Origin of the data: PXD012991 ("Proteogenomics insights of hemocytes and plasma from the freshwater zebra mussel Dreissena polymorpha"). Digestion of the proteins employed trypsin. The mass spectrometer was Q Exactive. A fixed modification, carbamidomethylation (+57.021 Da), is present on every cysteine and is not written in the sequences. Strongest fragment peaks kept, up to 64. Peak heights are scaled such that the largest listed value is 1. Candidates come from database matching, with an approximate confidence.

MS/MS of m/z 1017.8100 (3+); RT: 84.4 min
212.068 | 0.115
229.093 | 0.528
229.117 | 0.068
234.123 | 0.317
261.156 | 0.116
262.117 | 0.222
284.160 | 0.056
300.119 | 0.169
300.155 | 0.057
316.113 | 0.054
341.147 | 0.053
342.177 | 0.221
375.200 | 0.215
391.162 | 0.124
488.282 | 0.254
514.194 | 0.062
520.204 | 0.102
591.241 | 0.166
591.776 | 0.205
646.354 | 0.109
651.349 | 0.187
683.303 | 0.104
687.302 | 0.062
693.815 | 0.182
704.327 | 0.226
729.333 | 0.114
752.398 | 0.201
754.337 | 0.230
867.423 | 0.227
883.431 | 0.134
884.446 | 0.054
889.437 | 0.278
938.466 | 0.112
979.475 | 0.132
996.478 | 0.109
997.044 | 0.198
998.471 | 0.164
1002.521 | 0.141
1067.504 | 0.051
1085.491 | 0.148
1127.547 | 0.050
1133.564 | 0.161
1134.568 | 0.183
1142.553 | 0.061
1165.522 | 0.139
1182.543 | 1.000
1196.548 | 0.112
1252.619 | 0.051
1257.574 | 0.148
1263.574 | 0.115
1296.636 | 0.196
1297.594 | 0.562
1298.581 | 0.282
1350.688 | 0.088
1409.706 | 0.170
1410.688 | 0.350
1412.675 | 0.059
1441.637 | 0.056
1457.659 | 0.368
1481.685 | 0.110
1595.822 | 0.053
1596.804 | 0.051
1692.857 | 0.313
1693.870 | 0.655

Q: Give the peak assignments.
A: 261.156 -> y(2) +NK; 375.200 -> y(3) +N; 488.282 -> y(4) +L; 651.349 -> y(5) +Y; 752.398 -> y(6) +T; 883.431 -> y(7) +M; 998.471 -> y(8) +D; 1085.491 -> y(9) +S; 1182.543 -> y(10) +P; 591.776 -> y(10)^2; 1297.594 -> y(11) +D; 1481.685 -> y(13) +AL; 262.117 -> b(2) +NF; 391.162 -> b(3) +E; 520.204 -> b(4) +E; 591.241 -> b(5) +A; 704.327 -> b(6) +L; 979.475 -> b(8) +KF; 1142.553 -> b(9) +Y; 1257.574 -> b(10) +D; 693.815 -> b(11)^2 +E; 1457.659 -> b(12) +A; 729.333 -> b(12)^2; 1165.522 -> y(10)-NH3; 687.302 -> b(6)-NH3; 234.123 -> a(2); 229.093 -> int. NN; 229.117 -> int. LD; 300.119 -> int. DPS; 300.155 -> int. ALD; 316.113 -> int. DEA; 342.177 -> int. LNN

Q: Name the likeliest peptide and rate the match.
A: NFEEALKFYDEAIALDPSDMTYLNNK (99%)

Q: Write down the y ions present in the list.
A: y2, y3, y4, y5, y6, y7, y8, y9, y10, y11 and y13.